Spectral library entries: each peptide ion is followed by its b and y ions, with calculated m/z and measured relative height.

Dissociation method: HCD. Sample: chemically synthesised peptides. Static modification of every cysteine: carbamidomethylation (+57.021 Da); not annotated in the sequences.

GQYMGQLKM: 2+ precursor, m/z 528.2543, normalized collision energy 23
    (150.06 19) "y1"
    (186.09 58) "b2"
    (278.15 19) "y2"
    (349.15 24) "b3"
    (391.24 5) "y3"
    (435.71 12) "y7++"
    (453.73 11) "b8++"
    (480.19 7) "b4"
    (499.74 7) "y8++"
    (576.32 29) "y5"
    (665.27 4) "b6"
    (707.36 44) "y6"
    (778.36 16) "b7"
    (870.42 100) "y7"
    (906.45 12) "b8"

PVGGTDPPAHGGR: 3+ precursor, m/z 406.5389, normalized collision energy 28
    (197.13 10) "b2"
    (213.61 6) "y4++"
    (289.16 6) "y3"
    (297.66 17) "y6++"
    (346.19 100) "y7++"
    (403.70 3) "y8++"
    (426.22 6) "y4"
    (454.22 3) "y9++"
    (497.26 8) "y5"
    (511.24 17) "y11++"
    (527.25 16) "b6"
    (560.78 6) "y12++"
    (594.31 18) "y6"
    (691.36 23) "y7"

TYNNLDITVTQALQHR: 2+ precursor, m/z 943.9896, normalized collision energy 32
    (175.12 24) "y1"
    (265.12 16) "b2"
    (312.18 17) "y2"
    (379.16 12) "b3"
    (440.24 15) "y3"
    (493.20 21) "b4"
    (553.32 18) "y4"
    (606.29 15) "b5"
    (624.36 17) "y5"
    (721.32 17) "b6"
    (752.42 20) "y6"
    (811.93 12) "y14++"
    (834.40 7) "b7"
    (853.46 71) "y7"
    (952.53 34) "y8"
    (1053.58 100) "y9"
    (1166.66 47) "y10"
    (1281.69 80) "y11"
    (1394.78 14) "y12"
    (1508.82 9) "y13"
    (1622.86 7) "y14"

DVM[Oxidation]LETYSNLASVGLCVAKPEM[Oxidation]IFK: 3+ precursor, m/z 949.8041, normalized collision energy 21
    (215.10 10) "b2"
    (362.14 82) "b3"
    (475.22 32) "b4"
    (604.26 39) "b5"
    (619.82 3) "y10++"
    (704.87 13) "y12++"
    (705.31 18) "b6"
    (780.40 5) "y6"
    (797.92 11) "y14++"
    (833.44 22) "y15++"
    (868.38 6) "b7"
    (889.98 7) "y16++"
    (947.00 21) "y17++"
    (990.52 71) "y18++"
    (1072.05 60) "y19++"
    (1122.57 100) "y20++"
    (1182.53 4) "b10"
    (1187.10 64) "y21++"
    (1243.64 57) "y22++"
    (1317.15 8) "y23++"

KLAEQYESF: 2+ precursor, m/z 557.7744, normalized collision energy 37
    (166.09 100) "y1"
    (242.19 3) "b2"
    (253.12 53) "y2"
    (285.67 1) "b5++"
    (313.22 7) "b3"
    (570.32 18) "b5"
    (733.39 15) "b6"
    (862.43 12) "b7"
    (949.46 3) "b8"

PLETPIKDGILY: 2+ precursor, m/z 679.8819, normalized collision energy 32
    (182.08 48) "y1"
    (211.14 100) "b2"
    (295.17 40) "y2"
    (340.19 55) "b3"
    (390.24 1) "b7++"
    (441.23 34) "b4"
    (447.75 3) "b8++"
    (459.77 3) "y8++"
    (465.27 1) "y4"
    (476.26 6) "b9++"
    (510.29 4) "y9++"
    (532.80 2) "b10++"
    (538.29 5) "b5"
    (589.34 1) "b11++"
    (651.37 7) "b6"
    (708.39 9) "y6"
    (779.47 3) "b7"
    (821.48 2) "y7"
    (894.49 2) "b8"
    (918.53 21) "y8"
    (951.51 7) "b9"
    (1019.58 8) "y9"
    (1064.60 18) "b10"
    (1148.62 8) "y10"
    (1177.68 3) "b11"
    (1261.70 3) "y11"

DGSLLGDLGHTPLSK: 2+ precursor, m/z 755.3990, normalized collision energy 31
    (147.11 18) "y1"
    (173.06 4) "b2"
    (234.14 31) "y2"
    (260.09 73) "b3"
    (347.23 5) "y3"
    (373.17 46) "b4"
    (444.28 67) "y4"
    (484.26 3) "y9++"
    (486.26 12) "b5"
    (512.77 11) "y10++"
    (543.28 5) "b6"
    (545.33 26) "y5"
    (569.32 26) "y11++"
    (625.86 15) "y12++"
    (658.30 8) "b7"
    (669.37 7) "y13++"
    (682.39 10) "y6"
    (697.89 11) "y14++"
    (739.41 30) "y7"
    (771.39 3) "b8"
    (828.41 3) "b9"
    (852.49 25) "y8"
    (965.47 9) "b10"
    (967.52 20) "y9"
    (1024.54 100) "y10"
    (1066.52 18) "b11"
    (1137.63 39) "y11"
    (1163.57 3) "b12"
    (1250.71 4) "y12"
    (1276.65 6) "b13"
    (1363.69 5) "b14"

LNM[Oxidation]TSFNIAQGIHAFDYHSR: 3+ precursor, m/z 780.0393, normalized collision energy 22
    (175.12 6) "y1"
    (228.13 62) "b2"
    (375.17 46) "b3"
    (476.22 20) "b4"
    (516.74 10) "y8++"
    (562.27 21) "y4"
    (601.79 37) "y10++"
    (665.82 17) "y11++"
    (701.34 49) "y12++"
    (710.32 10) "b6"
    (757.87 30) "b14++"
    (757.88 30) "y13++"
    (814.90 54) "y14++"
    (824.36 15) "b7"
    (824.37 15) "y6"
    (888.43 79) "y15++"
    (888.92 94) "b16++"
    (895.41 8) "y7"
    (931.95 99) "y16++"
    (982.47 100) "y17++"
    (1032.46 15) "y8"
    (1055.99 44) "y18++"

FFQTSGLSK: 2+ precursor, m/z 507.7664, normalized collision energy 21
    (147.11 2) "y1"
    (234.14 6) "y2"
    (295.14 50) "b2"
    (347.23 1) "y3"
    (360.70 13) "y7++"
    (404.25 4) "y4"
    (423.20 12) "b3"
    (434.23 13) "y8++"
    (491.28 10) "y5"
    (524.25 3) "b4"
    (592.33 41) "y6"
    (611.28 1) "b5"
    (720.39 100) "y7"
    (781.39 1) "b7"
    (867.46 13) "y8"

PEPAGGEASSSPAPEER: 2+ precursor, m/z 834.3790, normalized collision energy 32
    (227.10 26) "b2"
    (304.16 14) "y2"
    (530.26 19) "y4"
    (698.35 42) "y6"
    (721.33 100) "y15++"
    (785.38 16) "y7"
    (872.41 19) "y8"
    (959.44 45) "y9"
    (1030.48 28) "y10"
    (1216.54 13) "y12"
    (1273.57 31) "y13"
    (1344.60 14) "y14"
    (1441.66 28) "y15"

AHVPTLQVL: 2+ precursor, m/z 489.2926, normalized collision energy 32
    (132.10 50) "y1"
    (209.10 34) "b2"
    (231.17 38) "y2"
    (253.64 3) "b5++"
    (308.17 100) "b3"
    (310.18 4) "b6++"
    (374.21 7) "b7++"
    (506.27 53) "b5"
    (619.36 52) "b6"
    (747.41 96) "b7"
    (846.48 13) "b8"

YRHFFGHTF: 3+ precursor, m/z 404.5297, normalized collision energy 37
    (166.09 50) "y1"
    (229.12 17) "b3++"
    (231.11 5) "y4++"
    (267.13 11) "y2"
    (320.17 100) "b2"
    (404.19 5) "y3"
    (404.70 6) "b6++"
    (457.23 79) "b3"
    (461.21 12) "y4"
    (604.30 24) "b4"
    (608.28 4) "y5"
    (751.37 18) "b5"
    (808.39 56) "b6"

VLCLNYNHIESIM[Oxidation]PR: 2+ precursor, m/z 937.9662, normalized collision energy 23
    (272.17 22) "y2"
    (373.19 36) "b3"
    (419.21 64) "y3"
    (619.32 47) "y5"
    (695.33 16) "y11++"
    (748.37 55) "y6"
    (751.87 24) "y12++"
    (831.89 100) "y13++"
    (861.45 42) "y7"
    (888.43 19) "y14++"
    (998.51 40) "y8"
    (1112.55 38) "y9"
    (1127.57 36) "b9"
    (1256.61 19) "b10"
    (1389.66 18) "y11"

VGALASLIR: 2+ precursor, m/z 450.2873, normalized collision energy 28
    (157.10 35) "b2"
    (175.12 6) "y1"
    (228.13 46) "b3"
    (280.18 1) "y5++"
    (288.20 4) "y2"
    (336.72 4) "y6++"
    (341.22 6) "b4"
    (372.24 2) "y7++"
    (400.75 1) "y8++"
    (401.29 6) "y3"
    (412.26 3) "b5"
    (488.32 44) "y4"
    (499.29 1) "b6"
    (559.36 100) "y5"
    (612.37 1) "b7"
    (672.44 40) "y6"
    (743.48 26) "y7"
    (800.50 66) "y8"